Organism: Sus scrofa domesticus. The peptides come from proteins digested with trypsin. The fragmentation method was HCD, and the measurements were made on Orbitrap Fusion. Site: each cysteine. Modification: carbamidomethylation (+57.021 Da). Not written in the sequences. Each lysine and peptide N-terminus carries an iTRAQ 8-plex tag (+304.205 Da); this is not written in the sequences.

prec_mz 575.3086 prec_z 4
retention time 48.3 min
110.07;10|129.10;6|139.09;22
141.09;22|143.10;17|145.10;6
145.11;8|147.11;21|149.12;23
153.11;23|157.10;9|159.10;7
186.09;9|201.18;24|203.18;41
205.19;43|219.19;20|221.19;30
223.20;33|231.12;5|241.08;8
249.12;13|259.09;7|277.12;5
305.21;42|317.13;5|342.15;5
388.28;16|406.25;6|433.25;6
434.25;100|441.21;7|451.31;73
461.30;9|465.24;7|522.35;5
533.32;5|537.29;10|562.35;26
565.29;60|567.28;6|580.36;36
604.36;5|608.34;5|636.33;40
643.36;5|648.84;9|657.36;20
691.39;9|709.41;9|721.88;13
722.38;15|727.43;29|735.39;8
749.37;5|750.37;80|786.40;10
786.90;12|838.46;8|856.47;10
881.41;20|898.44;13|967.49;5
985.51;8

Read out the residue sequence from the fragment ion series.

A neutral mass of 2297.205 Da follows from the precursor at m/z 575.3086 with charge 4+.

y fragments, read from the C-terminus, starting with one water and one proton (19.018):
y1 451.31: +432.29 = K(+304.21)
y2 580.36: +129.05 = E
y3 727.43: +147.07 = F
y4 856.47: +129.04 = E
y5 985.51: +129.04 = E
Remainder from the last y ion to MH+: 1312.70 = unidentified residues

b-ion ladder, read starting at the N-terminus, from a single proton (1.007):
b1 434.25: +433.24 = E with the terminal +304.21
b2 565.29: +131.04 = M
b3 636.33: +71.04 = A
b4 750.37: +114.04 = N
b5 881.41: +131.04 = M

Across the two ladders, b 881.41 to the complement of y 985.51: 432.30 = K(+304.21)

It matches EMANMKEEFEK, which is 2297.216 Da by calculation.

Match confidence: almost certain
Assignments:
ion	m/z
int AN	186.09
int EE-H2O	241.08
int EF-CO	249.12
int EE	259.09
int EF	277.12
a1	406.25
b1	434.25
y1	451.31
a2	537.29
y2-H2O	562.35
b2	565.29
y2	580.36
a3	608.34
b3	636.33
b6-NH3^2	648.84
b6^2	657.36
int KEE	691.39
y6^2	709.41
b7^2	721.88
a4	722.38
y3	727.43
b4	750.37
b8^2	786.40
b8^2 M+1	786.90
y4-H2O	838.46
y4	856.47
b5	881.41
y5-H2O	967.49
y5	985.51